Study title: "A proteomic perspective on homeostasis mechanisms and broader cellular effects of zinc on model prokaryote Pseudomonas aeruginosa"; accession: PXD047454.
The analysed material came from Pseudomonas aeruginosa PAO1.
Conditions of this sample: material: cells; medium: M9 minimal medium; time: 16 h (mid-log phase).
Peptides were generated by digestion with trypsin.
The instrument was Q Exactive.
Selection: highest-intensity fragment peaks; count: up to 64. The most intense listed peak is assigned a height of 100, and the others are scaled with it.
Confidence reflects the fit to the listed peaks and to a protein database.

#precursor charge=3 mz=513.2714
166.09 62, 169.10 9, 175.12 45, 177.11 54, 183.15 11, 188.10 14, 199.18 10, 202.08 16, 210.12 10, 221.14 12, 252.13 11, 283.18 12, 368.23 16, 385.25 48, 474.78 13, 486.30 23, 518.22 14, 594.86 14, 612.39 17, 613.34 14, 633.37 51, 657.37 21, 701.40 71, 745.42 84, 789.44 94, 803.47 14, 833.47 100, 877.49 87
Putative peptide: SNPATYTGLFTPIR [fairly confident, 90%]
Mods: none | Formula: C70H108N18O21 | Precursor mass error: -0.8 ppm | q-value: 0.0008 | Source protein: UvrABC system protein A (uvrA, Q9HWG0) | Location: 699-712 | Species: Pseudomonas aeruginosa | Precursor neutral mass: 1536.792 Da | Stretches of unproven order: S1-N2, P3-T7, G8-L9, P12-I13
What each peak is:
m/z 175.12: y1
m/z 385.25: y3
m/z 486.30: y4
m/z 633.37: y5
m/z 803.47: y7
m/z 202.08: b2
m/z 368.23: y3-NH3